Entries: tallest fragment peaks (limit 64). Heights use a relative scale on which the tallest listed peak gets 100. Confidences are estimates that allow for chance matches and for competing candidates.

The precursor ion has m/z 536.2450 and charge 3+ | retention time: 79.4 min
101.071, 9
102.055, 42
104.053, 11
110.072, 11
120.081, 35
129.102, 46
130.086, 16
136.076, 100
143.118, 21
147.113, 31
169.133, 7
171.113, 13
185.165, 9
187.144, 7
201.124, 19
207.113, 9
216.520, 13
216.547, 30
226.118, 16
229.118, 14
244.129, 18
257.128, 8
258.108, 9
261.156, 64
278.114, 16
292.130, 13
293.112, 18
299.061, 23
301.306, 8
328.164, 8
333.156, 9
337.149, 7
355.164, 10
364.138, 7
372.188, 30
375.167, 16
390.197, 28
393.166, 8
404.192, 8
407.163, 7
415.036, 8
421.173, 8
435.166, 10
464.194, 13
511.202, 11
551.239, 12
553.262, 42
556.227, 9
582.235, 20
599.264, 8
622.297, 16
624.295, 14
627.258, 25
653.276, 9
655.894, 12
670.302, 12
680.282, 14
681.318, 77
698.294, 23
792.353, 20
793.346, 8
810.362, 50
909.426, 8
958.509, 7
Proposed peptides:
  YGGMFAAVEGAYENK, 99%
Mods: none; Elemental formula: C72H103N17O23S; Calculated mass: 1605.7133 Da; Precursor mass error: -0.1 ppm; Matched intensity: 71%; Bonds covered: 11 of 14; Organism: Mus musculus; Measured neutral mass: 1605.713 Da
Identified fragments: imm E 102.055; imm M 104.053; imm F 120.081; y1-H2O+ 129.102; y1-NH3+ 130.086; imm Y 136.076; int(AV-CO) 143.118; y1+ 147.113; int(AV) 171.113; int(VE-CO) 201.124; int(VE) 229.118; y2-NH3+ 244.129; int(EGA) 258.108; y2+ 261.156; b3+ 278.114; int(GAY) 292.130; int(YE) 293.112; y3-H2O+ 372.188; y3+ 390.197; int(EGAY) 421.173; y4+ 553.262; b5+ 556.227; a6+ 599.264; y5+ 624.295; b6+ 627.258; a7+ 670.302; b7-H2O+ 680.282; y6+ 681.318; b7+ 698.294; y7-H2O+ 792.353; y7+ 810.362; y8+ 909.426

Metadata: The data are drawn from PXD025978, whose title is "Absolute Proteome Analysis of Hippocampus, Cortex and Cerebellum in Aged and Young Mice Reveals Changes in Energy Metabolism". The sample was taken from Mus musculus. Proteins were proteolysed with trypsin. Fragmentation: HCD; instrument: Q Exactive HF.